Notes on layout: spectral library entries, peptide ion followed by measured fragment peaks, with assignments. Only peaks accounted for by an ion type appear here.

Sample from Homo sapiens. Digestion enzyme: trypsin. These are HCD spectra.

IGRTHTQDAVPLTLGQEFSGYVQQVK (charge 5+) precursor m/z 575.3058
101.071	126	Imm-Q
102.055	97	Imm-E
110.071	88	Imm-H
120.081	865	Imm-F
129.102	153	y1-H2O+
130.086	96	y1-NH3+
136.076	736	Imm-Y
147.113	209	y1+
183.149	158	PL-CO internal
186.087	207	GQ internal
187.144	129	LT-CO internal
211.144	111	PL internal
215.139	104	LT internal
228.134	80	VQ internal
240.098	66	QE-H2O internal
246.181	69	y2+
258.109	66	QE internal
294.181	353	PLT-H2O internal
312.191	165	PLT internal
315.129	125	QDA internal
356.192	83	VQQ internal
357.213	72	y3-NH3+
374.239	90	y3+
446.224	71	b8-H2O++
455.229	281	b8++
481.742	85	b9-H2O++
484.284	97	y4-H2O+
485.272	197	y4-NH3+
490.749	905	b9++
502.299	256	y4+
531.275	102	b10-H2O++
540.283	999	b10++
588.812	160	b11++
601.367	384	y5+
645.354	122	b12++
645.853	129	b12++ isotope
686.869	226	b13-H2O++
695.878	154	b13++
764.422	100	y6+
821.453	284	y7+
908.476	262	y8+
980.496	102	b9+
1051.562	76	a10+
1055.546	180	y9+
1079.558	527	b10+
1184.581	76	y10+
Confidence in the match: very strong

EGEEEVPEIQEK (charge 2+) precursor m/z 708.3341
102.055	102	a1+
129.102	33	y1-H2O+
130.087	18	y1-NH3+
147.113	42	y1+
159.076	17	a2+
169.061	75	b2-H2O+
187.071	98	b2+
201.124	15	EV-CO internal
227.102	47	PE internal
229.119	28	EV internal
231.097	20	EE-CO internal
241.082	153	EE-H2O internal
258.108	18	QE internal
258.146	24	y2-H2O+
259.092	165	EE internal
276.155	34	y2+
298.103	168	b3-H2O+
316.114	79	b3+
340.150	29	EEV-H2O internal
340.187	24	PEI internal
358.159	33	EEV internal
370.124	56	EEE-H2O internal
372.202	49	y6++
386.204	41	y3-H2O+
387.187	50	y3-NH3+
388.136	47	EEE internal
404.214	60	y3+
427.146	126	b4-H2O+
445.156	58	b4+
468.245	50	PEIQ internal
517.298	92	y4+
556.189	131	b5-H2O+
574.199	65	b5+
597.289	58	PEIQE internal
645.269	20	a6+
646.346	29	y5+
655.256	21	b6-H2O+
673.265	39	b6+
725.381	22	y6-H2O+
726.371	19	y6-NH3+
743.393	999	y6+
842.462	183	y7+
953.496	21	y8-H2O+
971.505	94	y8+
1100.547	65	y9+
Confidence in the match: very strong